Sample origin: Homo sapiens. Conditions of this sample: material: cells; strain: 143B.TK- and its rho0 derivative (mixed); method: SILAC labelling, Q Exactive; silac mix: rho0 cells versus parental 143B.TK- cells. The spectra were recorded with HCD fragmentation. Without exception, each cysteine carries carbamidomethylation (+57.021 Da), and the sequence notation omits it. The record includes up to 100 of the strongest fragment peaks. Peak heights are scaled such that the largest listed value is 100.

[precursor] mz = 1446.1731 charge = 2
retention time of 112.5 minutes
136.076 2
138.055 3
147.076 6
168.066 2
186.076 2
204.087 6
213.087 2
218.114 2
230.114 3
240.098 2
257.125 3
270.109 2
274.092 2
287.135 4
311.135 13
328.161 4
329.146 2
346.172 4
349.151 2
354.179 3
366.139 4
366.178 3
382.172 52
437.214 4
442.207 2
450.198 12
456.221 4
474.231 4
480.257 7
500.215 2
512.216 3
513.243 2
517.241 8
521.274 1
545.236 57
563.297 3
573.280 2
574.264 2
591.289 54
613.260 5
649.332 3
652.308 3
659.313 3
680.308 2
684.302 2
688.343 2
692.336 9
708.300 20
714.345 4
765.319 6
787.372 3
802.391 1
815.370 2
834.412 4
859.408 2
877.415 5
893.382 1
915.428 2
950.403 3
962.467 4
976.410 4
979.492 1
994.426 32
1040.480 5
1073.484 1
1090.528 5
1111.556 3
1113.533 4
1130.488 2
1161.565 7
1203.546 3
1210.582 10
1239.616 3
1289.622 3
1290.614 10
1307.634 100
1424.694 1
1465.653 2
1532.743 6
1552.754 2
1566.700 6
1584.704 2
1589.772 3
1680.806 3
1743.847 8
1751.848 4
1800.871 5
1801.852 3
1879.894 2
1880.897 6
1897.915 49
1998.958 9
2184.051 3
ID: (-17.03)-QQAAYYGQTPGPGGPQPPPTQQGQQQAQ
How sure: very high
Precursor mass error: +1.6 ppm
From protein: Far upstream element-binding protein 2 (KHSRP, Q92945)
Species: Homo sapiens
Measured neutral mass: 2890.332 Da
Explained peaks:
imm(Y): 136.08
y1: 147.08
y2: 218.11
int QT: 230.11
b2: 240.10
int QQ: 257.13
int GQT: 287.14
b3: 311.14
y3-H2O: 328.16
y3-NH3: 329.15
y3: 346.17
int YGQ: 349.15
a4: 354.18
int PGPGG: 366.18
b4: 382.17
int PGGPQ: 437.21
int QQGQ: 442.21
int YGQT: 450.20
y4-H2O: 456.22
y4: 474.23
int YYGQ: 512.22
a5: 517.24
int PPPTQ: 521.27
b5: 545.24
int PPPTQQ: 649.33
y6: 659.31
a6: 680.31
b6: 708.30
b7: 765.32
y7: 787.37
b8: 893.38
y8: 915.43
b9-H2O: 976.41
b9: 994.43
y10: 1113.53
b11-H2O: 1130.49
y11: 1210.58
y12-H2O: 1289.62
y12-NH3: 1290.61
y12: 1307.63
y14: 1532.74
b16-H2O: 1566.70
b16: 1584.70
y15: 1589.77
y17: 1743.85
y18: 1800.87
y19-H2O: 1879.89
y19-NH3: 1880.90
y19: 1897.92
y20: 1998.96
y22: 2184.05